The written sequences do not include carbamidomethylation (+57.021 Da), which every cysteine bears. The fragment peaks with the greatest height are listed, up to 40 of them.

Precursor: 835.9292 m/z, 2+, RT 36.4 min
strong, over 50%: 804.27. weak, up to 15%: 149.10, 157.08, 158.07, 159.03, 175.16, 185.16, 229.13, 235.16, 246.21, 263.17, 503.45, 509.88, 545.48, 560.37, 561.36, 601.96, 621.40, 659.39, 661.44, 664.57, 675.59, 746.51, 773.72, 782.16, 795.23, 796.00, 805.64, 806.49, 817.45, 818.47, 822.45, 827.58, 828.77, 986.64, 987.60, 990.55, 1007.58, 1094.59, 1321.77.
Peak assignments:
  157.08 y(1)-H2O
  175.16 y(1)
  235.16 a(2)
  263.17 b(2)
  621.40 b(5)
  990.55 a(8)
  1321.77 a(11)
Likeliest peptide: VYTTRPYHALFM(+15.99)R [good, 90%]
Mods: oxidation on M12
Cleavages seen: 3 of 12
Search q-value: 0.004
From protein: Phosphoenolpyruvate carboxykinase (ATP), glycosomal (P13735)
Location: 110-122
Organism: Trypanosoma brucei
Precursor neutral mass: 1669.844 Da
Residues whose order the peaks leave open: V1-Y2, T3-R5, P6-M12

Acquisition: Sampled organism(s): Trypanosoma brucei. The study asks how the organizer protein RESC14 shapes protein interactions within the RNA editing substrate binding complex in Trypanosoma brucei mitochondria. RESC6 and RESC8 were TurboID-tagged in a RESC14 RNAi background, biotinylated mitochondrial proteins were pulled down with streptavidin, and the parental 29-13 cells served as the negative control. Sample conditions: strain: procyclic form 29-13; material: mitochondrial extract; extract: streptavidin pulldown of biotinylated proteins; genotype: parental (no TurboID). Protease used: trypsin. Data were collected with HCD fragmentation on Orbitrap Fusion Lumos. Fragment m/z values are accurate only to about 0.5.